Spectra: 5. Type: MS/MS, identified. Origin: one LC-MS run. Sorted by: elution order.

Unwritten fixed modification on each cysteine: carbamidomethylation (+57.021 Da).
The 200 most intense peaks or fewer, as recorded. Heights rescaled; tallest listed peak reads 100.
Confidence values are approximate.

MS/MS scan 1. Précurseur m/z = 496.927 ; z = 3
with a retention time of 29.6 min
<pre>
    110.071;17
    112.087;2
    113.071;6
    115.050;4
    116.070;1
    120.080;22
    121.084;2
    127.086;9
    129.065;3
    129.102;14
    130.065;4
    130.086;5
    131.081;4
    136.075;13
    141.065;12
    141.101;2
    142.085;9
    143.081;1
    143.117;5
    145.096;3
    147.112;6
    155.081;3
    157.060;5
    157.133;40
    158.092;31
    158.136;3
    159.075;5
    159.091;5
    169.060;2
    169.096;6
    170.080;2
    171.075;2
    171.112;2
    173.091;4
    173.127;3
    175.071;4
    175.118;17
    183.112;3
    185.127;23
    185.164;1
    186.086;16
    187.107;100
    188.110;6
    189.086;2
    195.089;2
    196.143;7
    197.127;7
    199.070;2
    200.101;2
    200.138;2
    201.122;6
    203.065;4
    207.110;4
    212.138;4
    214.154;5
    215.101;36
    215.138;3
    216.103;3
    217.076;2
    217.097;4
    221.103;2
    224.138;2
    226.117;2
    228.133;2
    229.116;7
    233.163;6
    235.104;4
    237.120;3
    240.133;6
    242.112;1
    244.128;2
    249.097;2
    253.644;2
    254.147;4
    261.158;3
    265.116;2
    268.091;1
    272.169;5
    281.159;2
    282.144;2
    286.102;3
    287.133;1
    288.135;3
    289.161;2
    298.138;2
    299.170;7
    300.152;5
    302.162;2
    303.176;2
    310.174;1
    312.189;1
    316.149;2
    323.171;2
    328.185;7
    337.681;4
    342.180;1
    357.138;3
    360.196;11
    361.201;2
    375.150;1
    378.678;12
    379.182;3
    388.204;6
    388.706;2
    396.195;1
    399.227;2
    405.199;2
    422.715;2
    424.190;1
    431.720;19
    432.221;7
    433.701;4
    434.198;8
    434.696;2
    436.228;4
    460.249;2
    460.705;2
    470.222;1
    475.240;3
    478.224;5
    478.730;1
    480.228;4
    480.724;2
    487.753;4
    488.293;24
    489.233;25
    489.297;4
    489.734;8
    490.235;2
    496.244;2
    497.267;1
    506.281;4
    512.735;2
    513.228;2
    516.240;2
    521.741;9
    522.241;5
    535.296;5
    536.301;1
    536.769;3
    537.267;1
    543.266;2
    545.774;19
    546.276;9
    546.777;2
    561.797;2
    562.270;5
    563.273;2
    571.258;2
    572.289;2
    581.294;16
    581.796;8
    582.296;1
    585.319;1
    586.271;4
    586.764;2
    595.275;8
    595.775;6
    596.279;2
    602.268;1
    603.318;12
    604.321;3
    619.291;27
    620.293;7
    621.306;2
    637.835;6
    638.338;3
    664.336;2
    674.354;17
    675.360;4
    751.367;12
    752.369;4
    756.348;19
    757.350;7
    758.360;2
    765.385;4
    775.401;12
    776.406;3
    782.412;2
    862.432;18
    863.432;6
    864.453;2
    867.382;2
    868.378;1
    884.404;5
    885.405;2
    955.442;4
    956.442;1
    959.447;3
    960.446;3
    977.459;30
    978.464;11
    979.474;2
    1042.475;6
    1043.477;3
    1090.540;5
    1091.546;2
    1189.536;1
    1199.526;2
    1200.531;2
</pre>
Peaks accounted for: y1 175.118, y3 303.176, y4 360.196, y5 488.293, y6 603.318, y6 2+ 302.162, y7 674.354, y7 2+ 337.681, y8 775.401, y8 2+ 388.204, y9 862.432, y9 2+ 431.720, y10 977.459, y10 2+ 489.233, y11 1090.540, y11 2+ 545.774, y12 2+ 581.294, y13 2+ 637.835, b2 215.101, b3 328.185, y1-NH3 158.092, y9-H2O 2+ 422.715, y10-H2O 959.447, y10-H2O 2+ 480.228, y11-H2O 2+ 536.769, y12-H2O 2+ 572.289, b3-H2O 310.174, a2 187.107, internal GG 115.050, internal GA 129.065, internal TA-CO 145.096, internal TA-H2O 155.081, internal LA-CO 157.133, internal ST-H2O 171.075, internal TA 173.091, internal DS-CO 175.071, internal LA 185.127, internal GGA 186.086, internal ST 189.086, internal ID-CO 201.122, internal DS 203.065, internal ID 229.116, internal DK 244.128, internal IDS-H2O 298.138, internal AID 300.152, internal IDS 316.149, internal DSTA 375.150, R-NH3 immonium 112.087, internal LA-CO isotope 158.136, a2 isotope 188.110, b2 isotope 216.103, y4 isotope 361.201, y8 2+ isotope 388.706, y9 2+ isotope 432.221, y5 isotope 489.297, y10 2+ isotope 489.734, y10 2+ 2nd isotope 490.235, y11-H2O 2+ isotope 537.267, y11 2+ isotope 546.276, y11 2+ 2nd isotope 546.777, y12 2+ isotope 581.796, y12 2+ 2nd isotope 582.296, y6 isotope 604.321, y13 2+ isotope 638.338, y7 isotope 675.360, y8 isotope 776.406, y9 isotope 863.432, y10-H2O isotope 960.446, y10 isotope 978.464, y10 2nd isotope 979.474, y11 isotope 1091.546
ID: DVLAIDSTADKGGAR [0.99]
Calculated mass: 1487.7580 Da
Explained intensity: 56%

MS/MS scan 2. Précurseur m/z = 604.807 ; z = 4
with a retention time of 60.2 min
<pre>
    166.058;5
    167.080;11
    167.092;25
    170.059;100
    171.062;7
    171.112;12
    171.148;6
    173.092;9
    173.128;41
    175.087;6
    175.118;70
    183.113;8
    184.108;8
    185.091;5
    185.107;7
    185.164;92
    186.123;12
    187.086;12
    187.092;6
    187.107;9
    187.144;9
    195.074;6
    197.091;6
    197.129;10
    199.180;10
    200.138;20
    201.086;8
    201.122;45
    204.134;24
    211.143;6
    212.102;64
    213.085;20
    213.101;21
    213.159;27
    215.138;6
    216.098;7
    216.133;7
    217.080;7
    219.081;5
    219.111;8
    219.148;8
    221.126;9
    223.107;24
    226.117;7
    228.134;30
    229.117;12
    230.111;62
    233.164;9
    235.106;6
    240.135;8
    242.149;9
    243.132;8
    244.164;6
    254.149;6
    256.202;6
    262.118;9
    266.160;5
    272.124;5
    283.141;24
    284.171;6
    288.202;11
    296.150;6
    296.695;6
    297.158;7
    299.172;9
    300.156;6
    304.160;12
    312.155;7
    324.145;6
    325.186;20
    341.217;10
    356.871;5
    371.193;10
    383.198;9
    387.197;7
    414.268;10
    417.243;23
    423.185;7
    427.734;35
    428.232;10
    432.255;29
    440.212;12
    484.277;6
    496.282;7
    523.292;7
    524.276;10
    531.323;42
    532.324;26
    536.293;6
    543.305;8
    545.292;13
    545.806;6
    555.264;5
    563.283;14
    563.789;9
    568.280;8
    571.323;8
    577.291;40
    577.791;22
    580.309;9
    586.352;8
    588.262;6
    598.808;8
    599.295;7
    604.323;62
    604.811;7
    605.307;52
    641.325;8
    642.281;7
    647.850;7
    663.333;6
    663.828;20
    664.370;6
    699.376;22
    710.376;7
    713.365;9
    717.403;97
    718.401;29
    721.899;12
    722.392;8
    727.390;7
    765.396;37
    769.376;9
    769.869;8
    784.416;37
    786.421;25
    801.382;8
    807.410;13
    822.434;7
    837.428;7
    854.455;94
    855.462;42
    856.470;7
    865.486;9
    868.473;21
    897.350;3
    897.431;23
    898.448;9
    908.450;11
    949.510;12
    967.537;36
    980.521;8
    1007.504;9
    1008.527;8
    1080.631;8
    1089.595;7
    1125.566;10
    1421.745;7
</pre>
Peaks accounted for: y1 175.118, y4 432.255, y5 531.323, y6 717.403, y7 854.455, y7 2+ 427.734, y8 967.537, y8 2+ 484.277, y9 1080.631, y12 2+ 721.899, y13 2+ 786.421, b8 2+ 423.185, y7-NH3 837.428, b6-NH3 642.281, internal AGS 216.098, internal NLI 341.217, internal IHWV 536.293, y7 2+ isotope 428.232, y5 isotope 532.324, y6 isotope 718.401, y7 isotope 855.462, y7 2nd isotope 856.470
ID: WAGSKEDAETFNLIHWVGVTR [0.90]
Calculated mass: 2415.1971 Da
Explained intensity: 26%

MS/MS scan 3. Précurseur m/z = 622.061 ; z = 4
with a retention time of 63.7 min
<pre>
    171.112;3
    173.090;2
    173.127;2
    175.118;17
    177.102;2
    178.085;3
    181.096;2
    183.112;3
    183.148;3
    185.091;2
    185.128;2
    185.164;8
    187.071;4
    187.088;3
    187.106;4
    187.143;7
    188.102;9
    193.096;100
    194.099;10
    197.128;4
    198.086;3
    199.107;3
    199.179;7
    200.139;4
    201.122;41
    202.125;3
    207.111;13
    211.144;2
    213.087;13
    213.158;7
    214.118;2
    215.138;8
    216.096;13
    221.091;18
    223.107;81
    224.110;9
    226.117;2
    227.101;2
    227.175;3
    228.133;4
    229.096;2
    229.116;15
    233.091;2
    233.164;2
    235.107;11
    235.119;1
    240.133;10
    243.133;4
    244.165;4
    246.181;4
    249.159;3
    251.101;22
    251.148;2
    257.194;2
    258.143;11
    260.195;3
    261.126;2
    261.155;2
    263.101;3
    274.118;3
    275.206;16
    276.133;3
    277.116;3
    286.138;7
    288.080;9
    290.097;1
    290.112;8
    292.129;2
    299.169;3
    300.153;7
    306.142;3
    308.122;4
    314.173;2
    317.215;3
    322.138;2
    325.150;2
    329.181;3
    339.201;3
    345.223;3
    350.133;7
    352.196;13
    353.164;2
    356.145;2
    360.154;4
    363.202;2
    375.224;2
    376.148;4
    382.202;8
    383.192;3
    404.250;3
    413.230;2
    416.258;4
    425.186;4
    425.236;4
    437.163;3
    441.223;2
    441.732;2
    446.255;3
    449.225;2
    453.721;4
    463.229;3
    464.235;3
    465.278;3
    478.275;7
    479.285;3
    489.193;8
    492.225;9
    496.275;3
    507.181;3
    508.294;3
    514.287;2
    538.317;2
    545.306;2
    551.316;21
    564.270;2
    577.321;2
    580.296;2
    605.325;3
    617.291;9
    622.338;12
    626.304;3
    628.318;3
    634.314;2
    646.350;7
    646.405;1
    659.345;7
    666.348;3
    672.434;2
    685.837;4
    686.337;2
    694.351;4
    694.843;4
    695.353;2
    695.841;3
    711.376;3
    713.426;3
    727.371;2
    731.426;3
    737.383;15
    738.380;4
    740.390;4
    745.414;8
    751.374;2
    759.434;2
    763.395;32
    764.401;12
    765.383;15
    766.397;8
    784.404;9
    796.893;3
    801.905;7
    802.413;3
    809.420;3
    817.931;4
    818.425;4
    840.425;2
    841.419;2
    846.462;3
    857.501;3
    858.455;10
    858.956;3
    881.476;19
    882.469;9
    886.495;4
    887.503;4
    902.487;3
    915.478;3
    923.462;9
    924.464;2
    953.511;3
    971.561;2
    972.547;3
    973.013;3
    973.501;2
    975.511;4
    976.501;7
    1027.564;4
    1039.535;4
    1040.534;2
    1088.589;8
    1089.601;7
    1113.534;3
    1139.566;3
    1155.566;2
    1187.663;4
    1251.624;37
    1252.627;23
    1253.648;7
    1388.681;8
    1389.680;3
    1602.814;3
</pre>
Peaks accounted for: y2 275.206, y3 404.250, y4 551.316, y5 666.348, y6 763.395, y6 2+ 382.202, y8 1039.535, y10 1251.624, y10 2+ 626.304, y11 1388.681, y11 2+ 694.843, y12 2+ 751.374, y13 1602.814, y13 2+ 801.905, y14 2+ 858.455, b2 221.091, b3 308.122, y2-H2O 257.194, y11-H2O 2+ 685.837, b3-H2O 290.112, a2 193.096, internal ADI 300.153, internal SYA 322.138, internal YAD 350.133, internal TIH 352.196, internal PDF 360.154, internal PDY 376.148, internal SYAD 437.163, internal IHPD 463.229, internal ITIH 465.278, internal PDFE 489.193, internal PDFEK 617.291, a2 isotope 194.099, y11-H2O 2+ isotope 686.337, y6 isotope 764.401, y13 2+ isotope 802.413, y14 2+ isotope 858.956, y8 isotope 1040.534, y10 isotope 1252.627, y11 isotope 1389.680
ID: GYSYADIITIHPDYLPDFEKK [0.99]
Calculated mass: 2484.2213 Da
Explained intensity: 34%

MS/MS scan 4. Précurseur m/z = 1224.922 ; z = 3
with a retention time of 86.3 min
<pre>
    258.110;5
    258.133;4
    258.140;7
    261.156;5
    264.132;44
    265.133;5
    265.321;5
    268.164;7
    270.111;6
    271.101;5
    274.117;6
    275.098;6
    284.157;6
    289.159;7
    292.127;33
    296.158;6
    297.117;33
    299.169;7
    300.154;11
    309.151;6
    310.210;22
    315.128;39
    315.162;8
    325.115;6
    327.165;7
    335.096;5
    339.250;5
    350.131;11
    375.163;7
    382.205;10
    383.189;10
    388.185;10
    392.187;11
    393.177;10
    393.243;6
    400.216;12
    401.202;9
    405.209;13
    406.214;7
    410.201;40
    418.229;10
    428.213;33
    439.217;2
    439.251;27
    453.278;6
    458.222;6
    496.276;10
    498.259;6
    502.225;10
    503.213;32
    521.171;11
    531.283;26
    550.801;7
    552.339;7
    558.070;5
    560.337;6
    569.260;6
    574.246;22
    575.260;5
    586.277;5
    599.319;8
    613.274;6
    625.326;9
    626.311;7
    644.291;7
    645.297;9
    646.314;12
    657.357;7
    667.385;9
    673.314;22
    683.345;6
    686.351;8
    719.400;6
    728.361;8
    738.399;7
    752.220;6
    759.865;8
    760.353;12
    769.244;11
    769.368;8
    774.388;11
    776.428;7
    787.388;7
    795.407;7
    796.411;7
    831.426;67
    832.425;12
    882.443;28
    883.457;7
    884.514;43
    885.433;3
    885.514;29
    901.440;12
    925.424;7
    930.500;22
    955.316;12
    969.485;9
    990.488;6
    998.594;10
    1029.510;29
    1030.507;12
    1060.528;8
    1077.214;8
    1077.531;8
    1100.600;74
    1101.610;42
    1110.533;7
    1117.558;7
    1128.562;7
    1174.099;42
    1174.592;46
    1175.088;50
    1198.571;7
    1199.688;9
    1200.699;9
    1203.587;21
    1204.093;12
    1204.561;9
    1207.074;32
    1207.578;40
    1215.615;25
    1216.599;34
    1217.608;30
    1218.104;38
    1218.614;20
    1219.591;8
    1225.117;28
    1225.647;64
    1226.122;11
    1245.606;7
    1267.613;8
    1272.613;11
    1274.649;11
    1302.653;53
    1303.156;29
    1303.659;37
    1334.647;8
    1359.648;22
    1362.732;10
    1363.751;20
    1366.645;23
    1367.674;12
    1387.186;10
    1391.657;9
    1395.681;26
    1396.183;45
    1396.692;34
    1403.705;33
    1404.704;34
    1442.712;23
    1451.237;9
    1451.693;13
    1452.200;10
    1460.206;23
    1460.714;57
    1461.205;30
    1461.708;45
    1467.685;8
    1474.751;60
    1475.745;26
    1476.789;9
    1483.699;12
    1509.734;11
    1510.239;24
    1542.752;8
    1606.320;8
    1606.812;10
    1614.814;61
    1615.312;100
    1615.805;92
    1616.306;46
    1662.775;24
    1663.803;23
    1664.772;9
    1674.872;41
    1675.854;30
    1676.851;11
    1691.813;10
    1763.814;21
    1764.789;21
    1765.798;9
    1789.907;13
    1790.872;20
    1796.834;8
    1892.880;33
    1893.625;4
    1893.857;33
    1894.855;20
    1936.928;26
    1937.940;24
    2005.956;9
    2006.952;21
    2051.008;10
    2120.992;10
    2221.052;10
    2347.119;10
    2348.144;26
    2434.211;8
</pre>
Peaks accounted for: y5 599.319, y6 686.351, y7 787.388, y8 901.440, y9 1029.510, y10 1128.562, y11 1215.615, y12 1272.613, y13 1359.648, y14 1460.714, y16 1662.775, y17 1763.814, y18 1892.880, y19 2005.956, y21 2+ 1110.533, b2 292.127, b3 405.209, y11-NH3 1198.571, y14-H2O 1442.712, b2-H2O 274.117, b2-NH3 275.098, b3-NH3 388.185, b4-H2O 502.225, b4-NH3 503.213, b5-NH3 574.246, b6-H2O 644.291, b6-NH3 645.297, a2 264.132, internal DAA 258.110, internal LDA 300.154, a2 isotope 265.133, b3 isotope 406.214, y9 isotope 1030.507, y14 isotope 1461.708, y19 isotope 2006.952
ID: QYLDAAETFTEALTLIETSDTSGSVQNTSSSLHR [0.90]
Calculated mass: 3671.7439 Da
Explained intensity: 17%

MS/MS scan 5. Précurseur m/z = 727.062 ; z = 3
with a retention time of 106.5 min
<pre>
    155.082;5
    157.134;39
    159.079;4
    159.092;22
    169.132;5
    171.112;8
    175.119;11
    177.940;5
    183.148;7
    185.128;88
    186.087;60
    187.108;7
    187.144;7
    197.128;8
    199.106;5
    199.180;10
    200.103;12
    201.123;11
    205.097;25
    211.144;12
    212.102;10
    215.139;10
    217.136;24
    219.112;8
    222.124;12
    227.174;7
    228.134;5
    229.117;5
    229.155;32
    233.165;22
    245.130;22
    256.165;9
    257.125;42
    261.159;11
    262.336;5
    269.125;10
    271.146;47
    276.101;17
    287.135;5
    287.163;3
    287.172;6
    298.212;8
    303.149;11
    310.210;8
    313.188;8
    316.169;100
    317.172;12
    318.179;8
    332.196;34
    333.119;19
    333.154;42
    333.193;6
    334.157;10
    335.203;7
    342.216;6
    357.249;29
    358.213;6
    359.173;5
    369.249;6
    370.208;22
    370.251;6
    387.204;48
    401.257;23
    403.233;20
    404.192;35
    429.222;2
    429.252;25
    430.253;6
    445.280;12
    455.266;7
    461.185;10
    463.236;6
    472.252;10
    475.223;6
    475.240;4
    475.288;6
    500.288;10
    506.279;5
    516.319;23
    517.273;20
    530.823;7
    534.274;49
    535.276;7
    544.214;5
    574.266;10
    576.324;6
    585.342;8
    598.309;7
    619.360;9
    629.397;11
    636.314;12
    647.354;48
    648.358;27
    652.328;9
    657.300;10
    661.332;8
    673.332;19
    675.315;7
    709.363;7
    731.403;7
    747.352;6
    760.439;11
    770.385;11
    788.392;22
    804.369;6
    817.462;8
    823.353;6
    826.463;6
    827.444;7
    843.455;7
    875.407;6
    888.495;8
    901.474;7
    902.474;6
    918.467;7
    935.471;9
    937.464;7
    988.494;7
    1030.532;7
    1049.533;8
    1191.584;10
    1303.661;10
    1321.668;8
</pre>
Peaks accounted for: y2 229.155, b2 185.128, b3 316.169, b4 429.252, b5 500.288, b6 647.354, b7 760.439, b8 817.462, b9 888.495, b13 1321.668, y2-H2O 211.144, b13-H2O 1303.661, a2 157.134, a4 401.257, a6 619.360, internal GQA 257.125, internal GQT-H2O 269.125, internal GAM[Oxidation] 276.101, internal GQT 287.135, internal QAL 313.188, internal FLG 318.179, internal IAF 332.196, internal FGQ 333.154, internal GQAL 370.208, internal AMIA 387.204, internal FGQA 404.192, internal IAFL 445.280, internal MIAF 463.236, internal TLLF 475.288, b3 isotope 317.172, internal FGQ isotope 334.157, b4 isotope 430.253, b6 isotope 648.358
ID: LAMIAFLGAM[Oxidation]GQTLLFGQALP [0.99]
Calculated mass: 2178.1581 Da
Explained intensity: 44%

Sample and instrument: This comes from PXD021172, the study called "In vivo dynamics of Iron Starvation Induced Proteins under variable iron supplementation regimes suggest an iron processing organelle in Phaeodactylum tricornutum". In terms of species, the sample is from Phaeodactylum tricornutum. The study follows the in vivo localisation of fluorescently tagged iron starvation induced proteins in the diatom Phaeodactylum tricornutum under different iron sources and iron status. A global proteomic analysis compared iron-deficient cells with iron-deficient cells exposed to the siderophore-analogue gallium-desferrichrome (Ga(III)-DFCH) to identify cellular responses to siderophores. Protease: trypsin. Instrument used: Q Exactive Plus.